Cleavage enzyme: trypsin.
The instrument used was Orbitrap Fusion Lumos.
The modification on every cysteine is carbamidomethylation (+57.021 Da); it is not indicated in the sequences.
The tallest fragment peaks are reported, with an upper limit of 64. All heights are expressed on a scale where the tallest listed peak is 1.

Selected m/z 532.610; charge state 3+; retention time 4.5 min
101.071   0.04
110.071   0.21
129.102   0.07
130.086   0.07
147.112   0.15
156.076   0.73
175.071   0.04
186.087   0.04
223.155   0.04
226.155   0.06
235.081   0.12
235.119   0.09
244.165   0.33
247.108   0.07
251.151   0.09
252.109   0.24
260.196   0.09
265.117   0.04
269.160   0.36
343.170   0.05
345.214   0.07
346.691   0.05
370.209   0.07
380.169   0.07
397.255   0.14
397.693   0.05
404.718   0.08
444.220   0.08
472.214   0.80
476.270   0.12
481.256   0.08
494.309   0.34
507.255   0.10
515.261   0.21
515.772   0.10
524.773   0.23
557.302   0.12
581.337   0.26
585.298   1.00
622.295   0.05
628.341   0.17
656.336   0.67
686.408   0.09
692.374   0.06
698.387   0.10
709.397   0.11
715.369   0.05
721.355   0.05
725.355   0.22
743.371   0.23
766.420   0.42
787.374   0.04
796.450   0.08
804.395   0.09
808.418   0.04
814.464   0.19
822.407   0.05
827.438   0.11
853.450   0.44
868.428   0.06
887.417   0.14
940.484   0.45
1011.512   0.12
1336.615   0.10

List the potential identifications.
RGEEIASSGQSPHIK, firm

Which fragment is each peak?
147.11 = y1; 260.20 = y2; 397.26 = y3; 494.31 = y4; 581.34 = y5; 709.40 = y6; 766.42 = y7; 853.45 = y8; 940.48 = y9; 1011.51 = y10; 343.17 = b3; 472.21 = b4; 585.30 = b5; 656.34 = b6; 743.37 = b7; 887.42 = b9; 444.22 = b9 2+; 1336.62 = b13; 725.36 = b14 2+; 129.10 = y1-H2O; 130.09 = y1-NH3; 692.37 = y6-NH3; 346.69 = y6-NH3 2+; 557.30 = a5; 628.34 = a6; 715.37 = a7; 175.07 = internal-SS; 186.09 = internal-GQ; 223.16 = internal-HI-CO; 235.12 = internal-PH; 251.15 = internal-HI; 101.07 = immonium Q; 110.07 = immonium H

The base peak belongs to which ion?
The ion observed at m/z 585.298 is b5. It represents the first 5 residues (RGEEI), charge 1+.

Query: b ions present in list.
b3, b4, b5, b6, b7, b9, b13 and b14.